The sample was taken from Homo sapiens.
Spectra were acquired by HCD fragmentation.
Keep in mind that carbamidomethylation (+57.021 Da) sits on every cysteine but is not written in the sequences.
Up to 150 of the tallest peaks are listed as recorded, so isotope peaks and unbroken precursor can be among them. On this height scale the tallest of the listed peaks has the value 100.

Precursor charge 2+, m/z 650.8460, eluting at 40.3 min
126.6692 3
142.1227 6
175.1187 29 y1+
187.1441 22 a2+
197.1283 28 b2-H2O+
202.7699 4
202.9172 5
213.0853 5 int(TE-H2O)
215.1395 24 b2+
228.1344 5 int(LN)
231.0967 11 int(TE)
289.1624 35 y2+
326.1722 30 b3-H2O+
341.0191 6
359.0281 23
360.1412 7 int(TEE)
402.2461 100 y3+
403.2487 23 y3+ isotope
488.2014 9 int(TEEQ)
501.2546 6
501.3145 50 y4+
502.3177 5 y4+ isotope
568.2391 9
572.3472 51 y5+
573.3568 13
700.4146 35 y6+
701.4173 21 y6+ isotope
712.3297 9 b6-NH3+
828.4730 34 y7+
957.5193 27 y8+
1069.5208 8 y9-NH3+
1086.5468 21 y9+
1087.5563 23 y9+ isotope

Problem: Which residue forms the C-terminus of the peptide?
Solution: Arginine, R.

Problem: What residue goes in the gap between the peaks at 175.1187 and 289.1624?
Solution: Spacing 114.0437 -> asparagine (N), residue mass 114.0429.

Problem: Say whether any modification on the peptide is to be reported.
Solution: None to report.

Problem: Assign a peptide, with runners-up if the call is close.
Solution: {"ITEEQQAVLNR": "almost certain, 99%"}